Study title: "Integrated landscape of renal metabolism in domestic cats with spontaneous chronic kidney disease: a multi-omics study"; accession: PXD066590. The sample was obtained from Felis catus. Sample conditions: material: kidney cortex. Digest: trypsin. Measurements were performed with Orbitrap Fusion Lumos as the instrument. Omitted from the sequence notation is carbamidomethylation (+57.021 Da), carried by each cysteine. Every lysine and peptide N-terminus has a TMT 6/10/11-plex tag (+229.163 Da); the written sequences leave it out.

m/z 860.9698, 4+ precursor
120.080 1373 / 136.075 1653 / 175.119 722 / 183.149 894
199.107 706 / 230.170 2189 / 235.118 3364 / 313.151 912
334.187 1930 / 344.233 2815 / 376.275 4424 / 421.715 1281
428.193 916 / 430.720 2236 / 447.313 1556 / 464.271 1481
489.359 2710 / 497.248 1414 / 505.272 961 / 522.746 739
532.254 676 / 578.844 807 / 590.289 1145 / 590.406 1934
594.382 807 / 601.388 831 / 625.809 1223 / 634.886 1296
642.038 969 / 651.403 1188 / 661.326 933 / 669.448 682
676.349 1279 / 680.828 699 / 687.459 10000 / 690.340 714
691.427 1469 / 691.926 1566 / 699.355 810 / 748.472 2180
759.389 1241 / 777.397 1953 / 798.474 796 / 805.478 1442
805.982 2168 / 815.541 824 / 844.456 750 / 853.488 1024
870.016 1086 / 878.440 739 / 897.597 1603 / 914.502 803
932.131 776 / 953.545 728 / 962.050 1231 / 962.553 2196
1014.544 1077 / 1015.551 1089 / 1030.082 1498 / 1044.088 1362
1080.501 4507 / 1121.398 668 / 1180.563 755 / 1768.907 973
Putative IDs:
* FSPDTTSDVAAGMLIPHVYPNTPIPTLK	high
Mods: only the fixed ones
Elemental formula: C152[13C]8H252N34[15N]2O45S
Intensity explained: 52%
Bond coverage: 11 of 27
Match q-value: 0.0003
From protein: D-aspartate oxidase (DDO, A0ABI7VYI5)
Position in protein: 71-98
Observed mass: 3439.850 Da
Residues whose order the peaks leave open: F1-S2, P3-D4, S7-D8, V9-I15, P16-T22, P23-I24
Annotated peaks:
imm. F: 120.080
imm. Y: 136.075
int(TP): 199.107
cleaved tag: 230.170
int(PH): 235.118
int(PNT): 313.151
int(PHV): 334.187
y4^2: 344.233
y1: 376.275
b2: 464.271
y2: 489.359
int(PHVY): 497.248
y3: 590.406
y4-H2O: 669.448
b4: 676.349
y4: 687.459
b5-H2O: 759.389
b5: 777.397
y13^2: 853.488
b6: 878.440
y6: 897.597
b8: 1080.501